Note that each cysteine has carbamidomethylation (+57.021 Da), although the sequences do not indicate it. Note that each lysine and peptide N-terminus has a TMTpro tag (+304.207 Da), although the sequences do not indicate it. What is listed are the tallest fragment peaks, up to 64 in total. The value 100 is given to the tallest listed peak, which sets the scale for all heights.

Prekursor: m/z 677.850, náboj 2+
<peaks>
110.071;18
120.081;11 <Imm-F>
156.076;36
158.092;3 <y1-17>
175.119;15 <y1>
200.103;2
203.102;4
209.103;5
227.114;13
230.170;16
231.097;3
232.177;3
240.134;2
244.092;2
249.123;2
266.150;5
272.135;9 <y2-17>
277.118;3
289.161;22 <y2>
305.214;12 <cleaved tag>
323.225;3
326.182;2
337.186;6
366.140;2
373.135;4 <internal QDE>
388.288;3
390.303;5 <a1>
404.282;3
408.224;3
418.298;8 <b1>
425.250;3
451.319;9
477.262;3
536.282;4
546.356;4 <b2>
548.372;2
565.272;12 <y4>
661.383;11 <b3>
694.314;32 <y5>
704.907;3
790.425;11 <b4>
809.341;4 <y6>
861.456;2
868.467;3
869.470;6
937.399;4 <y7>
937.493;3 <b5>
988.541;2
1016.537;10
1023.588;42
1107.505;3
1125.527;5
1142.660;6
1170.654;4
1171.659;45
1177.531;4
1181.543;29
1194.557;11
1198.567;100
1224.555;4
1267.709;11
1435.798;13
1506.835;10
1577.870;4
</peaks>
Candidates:
- LQDEFENR (firm, 99%)
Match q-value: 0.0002 | Taxon: Mus musculus | Neutral mass: 1353.685 Da | Residues the ladder does not order: none

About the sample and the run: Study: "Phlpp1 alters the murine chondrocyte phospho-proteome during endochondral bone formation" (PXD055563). Species sampled: Mus musculus. The sample: material: chondrocytes; extract: total protein (unenriched); fraction: 02. Digestion of the proteins employed trypsin. Spectra from Orbitrap Fusion Lumos.